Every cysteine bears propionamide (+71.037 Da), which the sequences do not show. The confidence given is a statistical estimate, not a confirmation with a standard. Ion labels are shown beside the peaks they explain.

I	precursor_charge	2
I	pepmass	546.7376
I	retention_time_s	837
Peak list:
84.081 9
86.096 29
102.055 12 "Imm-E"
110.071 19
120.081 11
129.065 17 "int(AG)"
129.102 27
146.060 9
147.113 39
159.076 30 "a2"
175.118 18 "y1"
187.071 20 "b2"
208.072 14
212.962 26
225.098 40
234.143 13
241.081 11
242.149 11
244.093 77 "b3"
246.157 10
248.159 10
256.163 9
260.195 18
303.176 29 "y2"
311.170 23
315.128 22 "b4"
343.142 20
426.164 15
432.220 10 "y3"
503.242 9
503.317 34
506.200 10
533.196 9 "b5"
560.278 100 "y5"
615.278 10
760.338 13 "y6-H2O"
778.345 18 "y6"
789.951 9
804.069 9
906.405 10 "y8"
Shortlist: {"DAGAW(+31.99)GAEQR": "good"}
Precursor error: -2.3 ppm
Matched intensity: 46%
Bonds covered: 7 of 9
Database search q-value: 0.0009
Measured neutral mass: 1091.461 Da
Order not fixed by the main ion series: D1-A2, G6-A7

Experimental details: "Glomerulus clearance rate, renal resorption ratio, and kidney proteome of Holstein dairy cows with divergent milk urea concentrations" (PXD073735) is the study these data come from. The biological source of the sample is Bos taurus. The sample: strain: German Holstein; material: kidney cortex and medulla; medium: total mixed ration, 15% crude protein. Digest: trypsin. Note that the instrument was Q Exactive HF.